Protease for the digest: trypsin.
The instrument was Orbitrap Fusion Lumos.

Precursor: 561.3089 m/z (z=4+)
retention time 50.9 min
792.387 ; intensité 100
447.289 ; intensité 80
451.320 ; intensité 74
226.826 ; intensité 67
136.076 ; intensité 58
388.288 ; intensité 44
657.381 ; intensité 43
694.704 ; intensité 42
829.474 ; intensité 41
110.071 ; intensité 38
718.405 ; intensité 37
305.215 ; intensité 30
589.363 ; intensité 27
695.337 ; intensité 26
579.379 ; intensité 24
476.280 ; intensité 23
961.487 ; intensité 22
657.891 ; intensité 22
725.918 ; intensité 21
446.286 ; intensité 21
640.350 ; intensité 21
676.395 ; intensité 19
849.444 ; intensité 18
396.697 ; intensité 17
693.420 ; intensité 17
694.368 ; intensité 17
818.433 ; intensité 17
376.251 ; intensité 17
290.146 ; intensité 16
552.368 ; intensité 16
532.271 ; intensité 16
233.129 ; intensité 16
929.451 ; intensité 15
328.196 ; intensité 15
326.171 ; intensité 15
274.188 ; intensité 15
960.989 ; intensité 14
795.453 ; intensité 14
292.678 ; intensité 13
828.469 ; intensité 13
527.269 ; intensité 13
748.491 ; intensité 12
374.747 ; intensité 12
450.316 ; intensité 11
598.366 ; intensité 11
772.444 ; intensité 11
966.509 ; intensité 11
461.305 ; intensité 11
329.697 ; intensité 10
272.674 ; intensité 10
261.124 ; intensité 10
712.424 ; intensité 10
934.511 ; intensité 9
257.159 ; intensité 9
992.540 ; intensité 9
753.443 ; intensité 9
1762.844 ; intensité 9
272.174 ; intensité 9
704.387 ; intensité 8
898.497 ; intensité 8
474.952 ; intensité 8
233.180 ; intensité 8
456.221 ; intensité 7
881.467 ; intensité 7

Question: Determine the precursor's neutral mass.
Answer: 2241.206 Da, where the mass equals 4 times (m/z − 1.00728).

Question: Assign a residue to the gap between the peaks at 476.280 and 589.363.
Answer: Spacing 113.083 -> leucine or isoleucine (L/I), residue mass 113.084.

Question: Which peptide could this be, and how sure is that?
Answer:
* [+304.2071]-GNLEYK[+304.2071]HPYLEDR (confidence 0.99)

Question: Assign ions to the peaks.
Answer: immonium H 110.071 | immonium Y 136.076 | y2 290.146 | intact tag 305.215 | y6^2+ 396.697 | y7-H2O^2+ 456.221 | b2 476.280 | y4 532.271 | b3 589.363 | y5 695.337 | b4 718.405 | b7^2+ 725.918 | y6 792.387 | b5 881.467 | y7 929.451

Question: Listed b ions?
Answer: b2, b3, b4, b5 and b7.

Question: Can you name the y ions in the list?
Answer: y2, y4, y5, y6 and y7.

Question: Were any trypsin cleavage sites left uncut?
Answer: Missed after K6; count 1.

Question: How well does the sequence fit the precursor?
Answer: The deviation from the calculated m/z of 561.3083 is +1.2 ppm.